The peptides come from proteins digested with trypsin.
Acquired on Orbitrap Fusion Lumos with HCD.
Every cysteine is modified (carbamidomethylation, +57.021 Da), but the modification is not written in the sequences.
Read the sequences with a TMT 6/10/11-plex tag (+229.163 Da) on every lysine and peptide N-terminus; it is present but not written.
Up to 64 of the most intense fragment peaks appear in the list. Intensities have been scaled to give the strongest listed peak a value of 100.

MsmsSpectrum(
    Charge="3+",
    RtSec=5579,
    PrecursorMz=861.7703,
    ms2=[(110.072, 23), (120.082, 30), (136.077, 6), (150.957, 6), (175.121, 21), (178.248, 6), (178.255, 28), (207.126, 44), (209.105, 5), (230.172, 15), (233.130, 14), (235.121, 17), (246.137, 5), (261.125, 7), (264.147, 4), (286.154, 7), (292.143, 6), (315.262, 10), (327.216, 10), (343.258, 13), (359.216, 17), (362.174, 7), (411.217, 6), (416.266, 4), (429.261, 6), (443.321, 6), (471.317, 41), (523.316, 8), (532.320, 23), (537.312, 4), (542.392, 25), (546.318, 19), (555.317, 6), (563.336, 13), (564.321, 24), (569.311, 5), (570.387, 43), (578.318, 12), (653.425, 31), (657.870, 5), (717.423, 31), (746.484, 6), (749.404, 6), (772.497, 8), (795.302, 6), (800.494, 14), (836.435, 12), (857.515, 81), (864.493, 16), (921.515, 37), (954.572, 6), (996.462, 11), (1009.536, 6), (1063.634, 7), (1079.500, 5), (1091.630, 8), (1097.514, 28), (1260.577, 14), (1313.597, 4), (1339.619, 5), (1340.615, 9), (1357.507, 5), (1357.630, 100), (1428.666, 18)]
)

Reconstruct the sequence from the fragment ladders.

For precursor m/z 861.7703 and charge 3+: neutral mass 2582.289 Da.

The y series goes from the C-terminus, and its starting value is water plus a proton (19.018):
y1 175.121: +156.103 = R
y3 416.266: +241.145 = possibly L/I + Q
y4 563.336: +147.070 = F
y? 749.404: +186.068 = possibly W, or A + D, or E + G
y? 836.435: +87.031 = S
y? 996.462: +160.027 = C(+57.02)
y? 1097.514: +101.052 = T
y? 1260.577: +163.063 = Y
y? 1357.630: +97.053 = P
y? 1428.666: +71.036 = A
Subtract the last y ion from the whole peptide (MH+): 1154.63 = a gap of unknown composition

b ions: N-terminus first, starting mass one proton (1.007):
b1 343.258: +342.251 = L/I with the terminal +229.16
b2 471.317: +128.059 = Q
b3 570.387: +99.070 = V
b4 717.423: +147.036 = M(+15.99)
b5 864.493: +147.070 = F
b6 921.515: +57.022 = G

The complement of y 1428.666 lies 234.12 from b 921.515: possibly H + P

These singly charged ions give only part of the sequence: LQVM[Oxidation]FG{234.12}APYTCS{186.068}F{241.145}R. L = Leu or Ile.

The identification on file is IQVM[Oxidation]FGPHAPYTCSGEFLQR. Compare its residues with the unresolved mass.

Gap 234.12 -> PH (234.112)
Gap 186.068 -> GE (186.064)
Gap 241.145 -> LQ (241.143)
Peptide mass: 2582.261 Da (calculated).

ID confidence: 99%
Peak assignments:
* 175.12 = y1
* 416.27 = y3
* 563.34 = y4
* 749.40 = y6
* 836.44 = y7
* 996.46 = y8
* 1097.51 = y9
* 1260.58 = y10
* 1357.63 = y11
* 1428.67 = y12
* 343.26 = b1
* 471.32 = b2
* 570.39 = b3
* 717.42 = b4
* 864.49 = b5
* 921.52 = b6
* 578.32 = b8^2
* 286.15 = y2-NH3
* 1079.50 = y9-H2O
* 1339.62 = y11-H2O
* 1340.62 = y11-NH3
* 653.43 = b4-CH4SO
* 800.49 = b5-CH4SO
* 857.52 = b6-CH4SO
* 954.57 = b7-CH4SO
* 1091.63 = b8-CH4SO
* 569.31 = b8-H2O^2
* 315.26 = a1
* 443.32 = a2
* 542.39 = a3
* 207.13 = PH-CO internal
* 209.11 = HA internal
* 233.13 = PY-CO internal
* 235.12 = PH internal
* 261.13 = PY internal
* 292.14 = GPH internal
* 362.17 = PYT internal
* 110.07 = imm H
* 120.08 = imm F
* 136.08 = imm Y
* 230.17 = whole tag